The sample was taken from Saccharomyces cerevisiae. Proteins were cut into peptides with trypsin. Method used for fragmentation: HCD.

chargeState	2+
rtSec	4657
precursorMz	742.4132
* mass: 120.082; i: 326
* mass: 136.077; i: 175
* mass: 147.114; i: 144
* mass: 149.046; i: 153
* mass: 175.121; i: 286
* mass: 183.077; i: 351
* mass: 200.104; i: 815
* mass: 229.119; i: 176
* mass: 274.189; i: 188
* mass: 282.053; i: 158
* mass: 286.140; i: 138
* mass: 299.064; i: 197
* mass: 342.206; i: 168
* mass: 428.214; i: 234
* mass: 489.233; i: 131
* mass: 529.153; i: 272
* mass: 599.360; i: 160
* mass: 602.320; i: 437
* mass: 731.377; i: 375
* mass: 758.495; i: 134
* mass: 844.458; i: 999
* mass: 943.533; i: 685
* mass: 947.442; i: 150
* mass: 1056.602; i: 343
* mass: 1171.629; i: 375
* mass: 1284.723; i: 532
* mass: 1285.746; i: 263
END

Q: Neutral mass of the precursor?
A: That works out to 1482.812 Da: (m/z − 1.00728) × 2.

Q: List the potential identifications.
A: AQLDLVIEALNER - 99%

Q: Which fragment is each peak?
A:
y7: 844.46
b2: 200.10
y8: 943.53
y11: 1284.72
y5: 602.32
y10: 1171.63
y6: 731.38
b2-NH3: 183.08
y9: 1056.60
y1: 175.12
b4: 428.21
internal LD: 229.12
internal LDL: 342.21